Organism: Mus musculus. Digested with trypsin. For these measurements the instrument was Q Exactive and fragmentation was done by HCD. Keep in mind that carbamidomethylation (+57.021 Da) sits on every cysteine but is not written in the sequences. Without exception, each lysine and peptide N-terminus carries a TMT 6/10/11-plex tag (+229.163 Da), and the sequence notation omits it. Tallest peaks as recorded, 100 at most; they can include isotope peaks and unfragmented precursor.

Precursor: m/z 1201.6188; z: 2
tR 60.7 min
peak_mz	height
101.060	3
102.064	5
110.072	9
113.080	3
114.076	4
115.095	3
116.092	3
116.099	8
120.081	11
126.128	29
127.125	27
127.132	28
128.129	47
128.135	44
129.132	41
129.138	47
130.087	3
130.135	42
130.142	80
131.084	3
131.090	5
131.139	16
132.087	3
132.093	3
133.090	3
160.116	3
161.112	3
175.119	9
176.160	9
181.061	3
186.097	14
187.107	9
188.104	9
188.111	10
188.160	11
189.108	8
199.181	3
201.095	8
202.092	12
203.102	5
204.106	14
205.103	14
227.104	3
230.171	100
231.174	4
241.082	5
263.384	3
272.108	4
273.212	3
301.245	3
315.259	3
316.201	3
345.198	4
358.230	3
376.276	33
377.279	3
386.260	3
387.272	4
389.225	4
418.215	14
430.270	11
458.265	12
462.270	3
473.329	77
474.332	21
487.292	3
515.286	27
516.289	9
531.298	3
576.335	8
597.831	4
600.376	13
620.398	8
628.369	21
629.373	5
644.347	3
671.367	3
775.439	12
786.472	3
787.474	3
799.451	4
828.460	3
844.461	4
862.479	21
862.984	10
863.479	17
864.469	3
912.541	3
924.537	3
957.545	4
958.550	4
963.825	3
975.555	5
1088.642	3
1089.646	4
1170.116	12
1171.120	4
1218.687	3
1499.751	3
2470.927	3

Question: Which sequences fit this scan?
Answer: PMGIFSILEEECM[Oxidation]FPK, 99%

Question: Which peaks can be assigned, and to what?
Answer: Imm-F at 120.081, reporter ion at 126.128, reporter ion at 127.125, reporter ion at 127.132, reporter ion at 128.129, reporter ion at 128.135, reporter ion at 129.132, reporter ion at 129.138, reporter ion at 130.135, reporter ion at 130.142, reporter ion at 131.139, whole tag at 230.171, whole tag M+1 at 231.174, y_1 at 376.276, y_1 M+1 at 377.279, a_2 at 430.270, b_2 at 458.265, y_2 at 473.329, y_2 M+1 at 474.332, a_3 at 487.292, b_3 at 515.286, b_3 M+1 at 516.289, a_4 at 600.376, y_3 at 620.398, b_4 at 628.369, b_4 M+1 at 629.373, b_5 at 775.439, b_6-H2O at 844.461, b_6 at 862.479, b_6 M+1 at 863.479, b_7-H2O at 957.545, b_7-H2O M+1 at 958.550, b_7 at 975.555, b_8 at 1088.642, b_8 M+1 at 1089.646

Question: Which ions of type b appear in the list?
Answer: b2, b3, b4, b5, b6, b7 and b8.

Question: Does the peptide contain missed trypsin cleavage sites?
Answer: No site was missed.

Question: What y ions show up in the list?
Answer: y1, y2 and y3.